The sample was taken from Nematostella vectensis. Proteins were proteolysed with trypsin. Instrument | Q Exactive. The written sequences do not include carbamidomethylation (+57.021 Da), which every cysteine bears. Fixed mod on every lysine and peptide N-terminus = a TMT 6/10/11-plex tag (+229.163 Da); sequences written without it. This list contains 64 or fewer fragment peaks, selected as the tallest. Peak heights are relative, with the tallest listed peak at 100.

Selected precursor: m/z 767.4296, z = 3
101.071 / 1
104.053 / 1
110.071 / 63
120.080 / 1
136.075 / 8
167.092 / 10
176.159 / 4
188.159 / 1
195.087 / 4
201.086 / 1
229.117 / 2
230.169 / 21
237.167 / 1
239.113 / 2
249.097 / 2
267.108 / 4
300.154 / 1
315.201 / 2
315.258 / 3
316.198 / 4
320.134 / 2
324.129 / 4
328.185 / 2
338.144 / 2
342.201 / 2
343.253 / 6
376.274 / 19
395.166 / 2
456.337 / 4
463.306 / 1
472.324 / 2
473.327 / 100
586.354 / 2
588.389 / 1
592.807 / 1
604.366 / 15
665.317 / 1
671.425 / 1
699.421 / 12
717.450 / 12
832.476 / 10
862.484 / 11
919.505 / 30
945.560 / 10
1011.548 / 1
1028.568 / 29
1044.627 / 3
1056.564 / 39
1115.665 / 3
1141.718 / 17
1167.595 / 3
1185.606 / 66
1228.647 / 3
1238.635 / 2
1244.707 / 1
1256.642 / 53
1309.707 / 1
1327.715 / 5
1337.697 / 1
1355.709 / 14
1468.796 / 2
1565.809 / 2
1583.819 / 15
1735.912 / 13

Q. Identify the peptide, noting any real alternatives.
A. IIDQYGHEAVLDLMPK, 0.99

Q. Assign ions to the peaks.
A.
101.071 imm. Q
104.053 imm. M
110.071 imm. H
136.075 imm. Y
167.092 int(GH-CO)
195.087 int(GH)
201.086 int(EA)
229.117 int(ID)
230.169 tag ion
237.167 y2++
239.113 int(HE-CO)
249.097 int(HE-H2O)
267.108 int(HE)
300.154 int(EAV)
315.258 a1
320.134 int(HEA-H2O)
324.129 int(GHE)
328.185 int(VLD)
338.144 int(HEA)
342.201 int(LDL)
343.253 b1
376.274 y1
395.166 int(GHEA)
456.337 b2
473.327 y2
586.354 y3-H2O
604.366 y3
671.425 a4
699.421 b4
717.450 y4
832.476 y5
862.484 b5
919.505 b6
945.560 y6
1028.568 a7
1044.627 y7
1056.564 b7
1115.665 y8
1167.595 b8-H2O
1185.606 b8
1228.647 a9
1238.635 b9-H2O
1244.707 y9
1256.642 b9
1327.715 a10
1337.697 b10-H2O
1355.709 b10
1468.796 b11
1565.809 b12-H2O
1583.819 b12

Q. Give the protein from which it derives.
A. RILP-like protein 2 (NEMVEDRAFT_v1g226967, A7S9D5), residues 24 to 39.